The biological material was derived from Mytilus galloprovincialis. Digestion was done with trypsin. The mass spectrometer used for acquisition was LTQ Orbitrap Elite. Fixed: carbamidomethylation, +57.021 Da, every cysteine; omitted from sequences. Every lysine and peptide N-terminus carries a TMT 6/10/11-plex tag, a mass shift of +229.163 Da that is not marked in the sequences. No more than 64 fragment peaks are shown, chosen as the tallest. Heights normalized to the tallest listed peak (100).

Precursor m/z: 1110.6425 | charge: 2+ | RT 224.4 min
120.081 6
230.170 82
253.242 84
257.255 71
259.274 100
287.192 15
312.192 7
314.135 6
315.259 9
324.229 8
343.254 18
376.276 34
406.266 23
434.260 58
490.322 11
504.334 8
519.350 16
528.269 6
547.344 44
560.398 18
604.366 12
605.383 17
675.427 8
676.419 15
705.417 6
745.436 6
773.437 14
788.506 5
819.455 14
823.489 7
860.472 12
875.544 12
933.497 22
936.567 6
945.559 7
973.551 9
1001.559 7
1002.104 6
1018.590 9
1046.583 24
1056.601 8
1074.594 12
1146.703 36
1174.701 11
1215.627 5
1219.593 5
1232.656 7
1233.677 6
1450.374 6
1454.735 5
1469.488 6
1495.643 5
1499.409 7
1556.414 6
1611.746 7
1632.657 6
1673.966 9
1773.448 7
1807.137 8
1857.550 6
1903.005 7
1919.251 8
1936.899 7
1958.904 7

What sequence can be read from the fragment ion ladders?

Converting the precursor at m/z 1110.6425 (2+) to neutral mass gives 2219.270 Da.

y ladder (C-terminus first), start = water + proton (19.018):
y1 376.276: +357.258 = K(+229.16)
y3 560.398: +184.122 = a gap, perhaps A + L/I
y4 675.427: +115.029 = D
y5 788.506: +113.079 = L/I
y6 875.544: +87.038 = S
y8 1174.701: +299.157 = a gap, perhaps L/I + W
Going from the last y ion to the whole peptide (MH+): 1045.58 = a gap (residues unknown)

Take a proton (1.007) as the start and read the b series from the N-terminus:
b1 343.254: +342.247 = L/I with the terminal +229.16
b2 490.322: +147.068 = F
b3 604.366: +114.044 = N
b4 705.417: +101.051 = T
b5 819.455: +114.038 = N
b6 933.497: +114.042 = N
b7 1046.583: +113.086 = L/I
b8 1232.656: +186.073 = W

From b 1232.656, y 875.544 and the neutral mass: 113.08 = L/I

So far the sequence reads LFNTNNLWLSLD<gap 184.122>K, with masses in place of the unread parts. Each L may be isoleucine.

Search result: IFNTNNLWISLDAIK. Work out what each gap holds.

184.122 = AI (calculated 184.121)
Calculated mass 2219.272 Da; observed 2219.270 Da.

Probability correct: 99%
Identified fragments: 120.081 immonium F, 230.170 cleaved tag, 315.259 a_1, 343.254 b_1, 376.276 y_1, 490.322 b_2, 560.398 y_3, 604.366 b_3, 675.427 y_4, 705.417 b_4, 788.506 y_5, 819.455 b_5, 875.544 y_6, 933.497 b_6, 1018.590 a_7, 1046.583 b_7, 1174.701 y_8, 1215.627 b_8-NH3, 1232.656 b_8
Further peaks fit a co-eluting peptide: GFLPESLTPLLFATQK (2+), giving 434.260 b_2, 504.334 y_2, 547.344 b_3, 605.383 y_3, 676.419 y_4, 773.437 b_5, 823.489 y_5, 860.472 b_6, 936.567 y_6, 973.551 b_7, 1146.703 y_8, 1673.966 y_13